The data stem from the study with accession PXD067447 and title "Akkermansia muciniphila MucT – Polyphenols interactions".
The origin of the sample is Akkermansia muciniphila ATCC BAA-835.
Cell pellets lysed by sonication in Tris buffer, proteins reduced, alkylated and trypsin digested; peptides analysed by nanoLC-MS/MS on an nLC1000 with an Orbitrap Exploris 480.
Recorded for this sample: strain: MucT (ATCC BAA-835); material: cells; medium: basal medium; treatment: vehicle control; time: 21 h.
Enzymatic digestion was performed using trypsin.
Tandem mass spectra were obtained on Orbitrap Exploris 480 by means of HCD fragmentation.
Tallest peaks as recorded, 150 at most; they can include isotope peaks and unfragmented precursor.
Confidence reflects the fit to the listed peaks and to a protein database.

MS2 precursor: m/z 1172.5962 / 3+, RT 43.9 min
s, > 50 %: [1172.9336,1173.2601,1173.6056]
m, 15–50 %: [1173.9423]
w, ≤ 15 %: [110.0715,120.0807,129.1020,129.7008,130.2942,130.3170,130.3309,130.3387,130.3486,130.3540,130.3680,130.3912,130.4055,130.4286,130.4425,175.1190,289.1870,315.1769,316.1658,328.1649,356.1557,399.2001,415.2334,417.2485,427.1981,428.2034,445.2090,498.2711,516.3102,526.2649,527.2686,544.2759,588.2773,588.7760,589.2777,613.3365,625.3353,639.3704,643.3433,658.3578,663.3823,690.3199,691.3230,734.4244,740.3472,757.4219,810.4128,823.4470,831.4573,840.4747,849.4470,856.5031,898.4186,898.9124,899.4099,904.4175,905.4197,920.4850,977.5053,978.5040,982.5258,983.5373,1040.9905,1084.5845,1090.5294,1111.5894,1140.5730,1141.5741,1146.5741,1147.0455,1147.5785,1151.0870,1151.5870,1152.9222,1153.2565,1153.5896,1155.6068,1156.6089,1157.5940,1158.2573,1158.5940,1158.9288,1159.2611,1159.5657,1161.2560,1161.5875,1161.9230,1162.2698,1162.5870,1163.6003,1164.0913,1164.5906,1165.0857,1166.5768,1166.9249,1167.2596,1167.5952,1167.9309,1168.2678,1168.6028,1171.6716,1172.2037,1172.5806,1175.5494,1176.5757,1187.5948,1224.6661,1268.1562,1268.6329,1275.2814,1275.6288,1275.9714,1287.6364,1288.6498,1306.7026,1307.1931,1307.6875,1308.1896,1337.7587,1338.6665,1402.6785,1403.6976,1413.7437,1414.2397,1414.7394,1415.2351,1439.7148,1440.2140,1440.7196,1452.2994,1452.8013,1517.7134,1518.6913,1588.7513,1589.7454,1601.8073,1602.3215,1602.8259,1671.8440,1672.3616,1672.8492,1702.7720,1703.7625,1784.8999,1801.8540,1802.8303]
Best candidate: ASRPYDVDRDGFVMGEGAGVVILETLEHAQKR [90%]
Calculated mass: 3514.7627 Da; Share of listed intensity explained: 12%; Bond coverage: 11 of 31; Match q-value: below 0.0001; Organism: Akkermansia muciniphila; Measured neutral mass: 3514.767 Da; Stretches of unproven order: A1-R3, P4-D6, V7-D8, R9-D10, G11-E16, G17-V21, T25-E27, H28-K31
Explained peaks: prec-NH3+++ iso1 = 1167.2596; prec-NH3+++ iso2 = 1167.5952; prec-NH3+++ iso3 = 1167.9309; prec-NH3+++ = 1166.9249; b6 = 690.3199; y1 = 175.1190; y24++ iso1 = 1307.1931; y24++ iso2 = 1307.6875; b8 = 904.4175; b10++ = 588.2773; Imm-F = 120.0807; b10++ iso1 = 588.7760; y5 = 639.3704; b16++ iso1 = 898.9124; b3 = 315.1769; y24++ = 1306.7026; b6 iso1 = 691.3230; b8 iso1 = 905.4197; y24++ iso3 = 1308.1896; b16++ iso2 = 899.4099; y26++ = 1413.7437; b16++ = 898.4186; y10 = 1224.6661; b10++ iso2 = 589.2777; y8 = 982.5258; prec-H2O+++ = 1166.5768; Imm-H = 110.0715; b10 = 1175.5494; y8 iso1 = 983.5373; y9 = 1111.5894; b22++ = 1146.5741; y11 = 1337.7587